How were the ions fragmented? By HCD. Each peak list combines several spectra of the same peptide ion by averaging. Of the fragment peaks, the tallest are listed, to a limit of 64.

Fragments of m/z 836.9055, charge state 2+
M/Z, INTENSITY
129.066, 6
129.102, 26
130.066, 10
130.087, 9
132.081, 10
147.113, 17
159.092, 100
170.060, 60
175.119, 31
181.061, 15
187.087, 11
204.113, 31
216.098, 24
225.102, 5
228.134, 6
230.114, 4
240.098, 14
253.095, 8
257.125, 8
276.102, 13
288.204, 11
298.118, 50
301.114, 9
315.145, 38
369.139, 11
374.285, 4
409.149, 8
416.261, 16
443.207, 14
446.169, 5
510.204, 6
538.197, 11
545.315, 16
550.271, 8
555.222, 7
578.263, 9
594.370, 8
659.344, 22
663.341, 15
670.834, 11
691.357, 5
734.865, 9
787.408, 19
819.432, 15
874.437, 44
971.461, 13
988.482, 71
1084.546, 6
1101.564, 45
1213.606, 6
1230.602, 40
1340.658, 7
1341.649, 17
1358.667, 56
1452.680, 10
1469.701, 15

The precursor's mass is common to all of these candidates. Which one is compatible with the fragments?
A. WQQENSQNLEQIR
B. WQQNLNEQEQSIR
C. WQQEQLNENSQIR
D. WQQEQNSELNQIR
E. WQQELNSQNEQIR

E, peptide WQQELNSQNEQIR. A count of matched b and y ions gives 9 for A, 6 for B, 8 for C, 8 for D and 12 for E.

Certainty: 99%
Peaks accounted for: 159.092 (imm. W), 988.482 (y8), 1358.667 (y11), 298.118 (b2-NH3), 1101.564 (y9), 874.437 (y7), 1230.602 (y10), 315.145 (b2), 175.119 (y1), 216.098 (int SQ), 659.344 (y5), 787.408 (y6), 1341.649 (y11-NH3), 416.261 (y3), 1469.701 (y12-NH3), 443.207 (b3), 971.461 (y8-NH3), 670.834 (y11-H2O²⁺), 288.204 (y2), 734.865 (y12-H2O²⁺), 257.125 (int QQ), 555.222 (b4-NH3), 1340.658 (y11-H2O), 1084.546 (y9-NH3), 228.134 (int LN)